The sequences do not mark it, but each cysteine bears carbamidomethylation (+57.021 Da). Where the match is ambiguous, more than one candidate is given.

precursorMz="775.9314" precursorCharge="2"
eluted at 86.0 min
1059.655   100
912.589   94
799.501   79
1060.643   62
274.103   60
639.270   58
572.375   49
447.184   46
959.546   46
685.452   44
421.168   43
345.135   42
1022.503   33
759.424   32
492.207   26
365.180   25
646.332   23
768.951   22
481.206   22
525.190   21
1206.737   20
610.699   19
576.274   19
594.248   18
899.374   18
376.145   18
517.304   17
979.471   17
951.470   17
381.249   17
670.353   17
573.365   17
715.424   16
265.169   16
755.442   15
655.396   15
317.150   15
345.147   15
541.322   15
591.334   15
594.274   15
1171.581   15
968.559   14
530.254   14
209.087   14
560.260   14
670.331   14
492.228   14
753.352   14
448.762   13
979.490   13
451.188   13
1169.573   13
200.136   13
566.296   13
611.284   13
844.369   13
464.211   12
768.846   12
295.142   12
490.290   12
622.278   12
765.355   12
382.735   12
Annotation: [(572.375, "y6+"), (685.452, "y7+ +L"), (799.501, "y8+ +N"), (912.589, "y9+ +L"), (1059.655, "y10+ +F"), (1206.737, "y11+ +F"), (274.103, "b3+ +ASD"), (345.135, "b4+ +A"), (492.207, "b5+ +F"), (639.270, "b6+ +F"), (979.490, "b9+ +LNL"), (464.211, "a5+"), (611.284, "a6+"), (421.168, "SDAF internal"), (481.206, "DAFF internal")]
Call: ASDAFFLNLGAALLK (confident, 99%)
Theoretical neutral mass: 1549.8504 Da | Precursor error: -1.4 ppm | Backbone bonds with an ion: 7 of 14 | Source protein: Ubiquitin conjugation factor E4 A (UBE4A, Q14139) | Taxon: Homo sapiens | Observed mass: 1549.848 Da | Peptide ends: one end was not made by the enzyme | Stretches of unproven order: A1-D3, G10-K15

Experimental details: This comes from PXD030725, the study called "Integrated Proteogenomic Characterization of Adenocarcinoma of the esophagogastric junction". Source organism: Homo sapiens. Recorded for this sample: material: esophagogastric junction tissue. The peptides result from digestion with trypsin. Instrument: autoflex.